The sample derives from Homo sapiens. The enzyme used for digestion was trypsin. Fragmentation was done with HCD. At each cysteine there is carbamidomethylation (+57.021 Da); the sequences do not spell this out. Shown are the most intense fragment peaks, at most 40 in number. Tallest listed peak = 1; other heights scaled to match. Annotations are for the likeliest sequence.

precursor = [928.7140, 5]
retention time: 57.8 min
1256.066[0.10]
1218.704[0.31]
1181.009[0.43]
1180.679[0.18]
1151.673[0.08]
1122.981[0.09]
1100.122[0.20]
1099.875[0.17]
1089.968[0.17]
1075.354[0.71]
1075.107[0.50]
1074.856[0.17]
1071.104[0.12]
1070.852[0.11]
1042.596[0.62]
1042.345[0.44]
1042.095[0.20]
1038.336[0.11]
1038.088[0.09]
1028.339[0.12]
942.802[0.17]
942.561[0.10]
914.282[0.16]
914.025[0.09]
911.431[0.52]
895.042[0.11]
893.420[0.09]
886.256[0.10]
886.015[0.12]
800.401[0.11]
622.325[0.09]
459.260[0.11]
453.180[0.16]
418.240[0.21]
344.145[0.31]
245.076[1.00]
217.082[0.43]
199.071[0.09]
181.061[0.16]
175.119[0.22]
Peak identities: 245.076 -> b2, 217.082 -> a2, 1181.009 -> y30^3+ iso1, 344.145 -> b3, 175.119 -> y1, 418.240 -> y3, 1180.679 -> y30^3+, 895.042 -> y15^2+, 1256.066 -> y32^3+, 1151.673 -> y29^3+
Hits:
1) DEVMGDNLLLSSVFQFSKKIRQSIDKTAGKIRILFKDKDR: 60%
2) other: 40%
Neutral mass: 4638.534 Da